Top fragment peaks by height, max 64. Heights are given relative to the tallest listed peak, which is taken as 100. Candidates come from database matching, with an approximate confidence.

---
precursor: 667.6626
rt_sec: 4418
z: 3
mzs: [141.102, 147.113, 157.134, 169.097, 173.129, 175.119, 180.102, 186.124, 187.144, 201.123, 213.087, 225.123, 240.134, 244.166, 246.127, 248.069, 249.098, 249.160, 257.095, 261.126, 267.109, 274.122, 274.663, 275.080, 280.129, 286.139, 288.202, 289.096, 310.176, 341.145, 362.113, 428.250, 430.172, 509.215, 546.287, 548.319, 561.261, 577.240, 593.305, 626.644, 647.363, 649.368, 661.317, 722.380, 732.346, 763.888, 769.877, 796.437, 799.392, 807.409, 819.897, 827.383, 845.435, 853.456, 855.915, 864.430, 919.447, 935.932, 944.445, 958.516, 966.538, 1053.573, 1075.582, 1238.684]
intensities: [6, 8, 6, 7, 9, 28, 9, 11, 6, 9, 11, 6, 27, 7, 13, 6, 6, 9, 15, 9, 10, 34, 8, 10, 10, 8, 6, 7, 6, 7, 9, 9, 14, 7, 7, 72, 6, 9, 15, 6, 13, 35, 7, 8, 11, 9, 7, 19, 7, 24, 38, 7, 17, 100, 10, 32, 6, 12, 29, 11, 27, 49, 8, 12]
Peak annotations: y1 +R at 175.12, y2 +L at 288.20, y4 +PY at 548.32, y4++ at 274.66, y5 +T at 649.37, y6 +F at 796.44, y7 +G at 853.46, y8 +L at 966.54, y9 +S at 1053.57, y10 +K(+57.02) at 1238.68, y12++ +C(+57.02)Q at 763.89, y13++ +S at 807.41, y14++ +N at 864.43, y15++ +C(+57.02) at 944.45, b2 +IC(+57.02) at 274.12, y14-NH3++ at 855.92, y15-NH3++ at 935.93, b8-H2O++ at 509.22, a2 at 246.13, internal-SL-CO at 173.13, internal-SL at 201.12, internal-SC(+57.02) at 248.07, internal-PY at 261.13, internal-C(+57.02)N at 275.08, internal-C(+57.02)Q at 289.10, internal-C(+57.02)NS at 362.11
Rank 1: IC(+57.02)NSC(+57.02)QK(+57.02)SLGFTPYLR, 90%
Mods: carbamidomethylation on C2, carbamidomethylation on C5 and carbamidomethylation on K7 | Molecular formula: C86H137N25O26S2 | Bonds covered: 13 of 15 | Protein's organism: Nematostella vectensis | Residues whose order the peaks leave open: C5-Q6, P13-Y14

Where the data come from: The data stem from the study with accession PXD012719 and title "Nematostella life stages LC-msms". Species sampled: Nematostella vectensis. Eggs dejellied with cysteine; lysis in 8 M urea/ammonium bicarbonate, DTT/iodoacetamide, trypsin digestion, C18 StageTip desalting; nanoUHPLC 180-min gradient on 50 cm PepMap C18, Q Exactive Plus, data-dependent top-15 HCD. Protease for the digest: trypsin. Spectra were acquired by HCD fragmentation.